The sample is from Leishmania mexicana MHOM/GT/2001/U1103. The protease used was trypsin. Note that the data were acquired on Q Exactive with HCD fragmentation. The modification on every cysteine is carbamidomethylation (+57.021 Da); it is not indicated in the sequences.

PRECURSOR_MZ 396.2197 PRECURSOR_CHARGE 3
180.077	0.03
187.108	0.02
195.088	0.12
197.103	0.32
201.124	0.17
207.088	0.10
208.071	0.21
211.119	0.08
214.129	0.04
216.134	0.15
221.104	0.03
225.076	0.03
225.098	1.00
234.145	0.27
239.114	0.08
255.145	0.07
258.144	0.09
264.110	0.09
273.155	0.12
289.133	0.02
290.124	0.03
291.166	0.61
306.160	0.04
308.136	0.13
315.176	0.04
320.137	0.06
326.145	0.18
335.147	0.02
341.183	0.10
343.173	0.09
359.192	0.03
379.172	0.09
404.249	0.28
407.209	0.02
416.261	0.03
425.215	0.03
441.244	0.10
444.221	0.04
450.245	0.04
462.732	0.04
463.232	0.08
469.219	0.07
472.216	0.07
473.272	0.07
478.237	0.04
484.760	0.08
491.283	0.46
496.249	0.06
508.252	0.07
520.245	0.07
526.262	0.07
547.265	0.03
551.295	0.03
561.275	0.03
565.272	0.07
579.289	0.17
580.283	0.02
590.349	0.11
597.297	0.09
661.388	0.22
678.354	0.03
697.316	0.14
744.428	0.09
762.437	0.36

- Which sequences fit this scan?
  #1 SISHTAVSLGSK - 0.99

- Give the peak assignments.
  int VS 187.108
int SH-CO 197.103
b2 201.124
int SH-H2O 207.088
int HT-CO 211.119
y2-H2O 216.134
int HT-H2O 221.104
int SH 225.098
y2 234.145
int HT 239.114
int AVS 258.144
y3-H2O 273.155
y3 291.166
int SHT-H2O 308.136
int SHT 326.145
int TAVS 359.192
y4 404.249
b4-H2O 407.209
b4 425.215
y9-H2O++ 441.244
y9++ 450.245
y5-H2O 473.272
y10-H2O++ 484.760
y5 491.283
b5-H2O 508.252
b5 526.262
b6-H2O 579.289
y6 590.349
b6 597.297
y7 661.388
b7-H2O 678.354
y8-H2O 744.428
y8 762.437

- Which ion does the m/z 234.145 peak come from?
  Assignment for m/z 234.145: y2, i.e. the last 2 residues (SK), charge 1+.

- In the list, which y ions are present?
  y2, y3, y4, y5, y6, y7, y8 and y9.

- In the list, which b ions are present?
  b2, b4, b5 and b6.